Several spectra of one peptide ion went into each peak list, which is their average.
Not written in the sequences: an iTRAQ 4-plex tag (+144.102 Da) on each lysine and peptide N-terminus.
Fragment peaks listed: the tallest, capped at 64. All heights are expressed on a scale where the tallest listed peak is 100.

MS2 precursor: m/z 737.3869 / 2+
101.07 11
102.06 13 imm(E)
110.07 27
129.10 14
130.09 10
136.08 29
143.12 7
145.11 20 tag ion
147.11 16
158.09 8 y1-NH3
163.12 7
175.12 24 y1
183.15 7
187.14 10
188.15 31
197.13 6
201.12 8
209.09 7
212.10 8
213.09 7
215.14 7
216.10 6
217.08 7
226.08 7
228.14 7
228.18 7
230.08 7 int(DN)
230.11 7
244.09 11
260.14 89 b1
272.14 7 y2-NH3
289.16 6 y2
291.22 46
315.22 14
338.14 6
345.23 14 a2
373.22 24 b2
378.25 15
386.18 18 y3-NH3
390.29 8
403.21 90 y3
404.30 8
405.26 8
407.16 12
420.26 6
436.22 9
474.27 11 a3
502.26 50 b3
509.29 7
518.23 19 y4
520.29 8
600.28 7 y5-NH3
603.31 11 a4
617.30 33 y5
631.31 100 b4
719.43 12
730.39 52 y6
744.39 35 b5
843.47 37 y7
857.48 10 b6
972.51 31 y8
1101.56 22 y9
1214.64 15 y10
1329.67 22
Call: DIEEIIVDNNR
Estimated probability: 0.99
Could also be: none in contention
PTMs: only the fixed ones
Calculated monoisotopic mass: 1472.7593 Da

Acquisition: Sample source (organism): Plasmodium falciparum. Precursors were fragmented using HCD.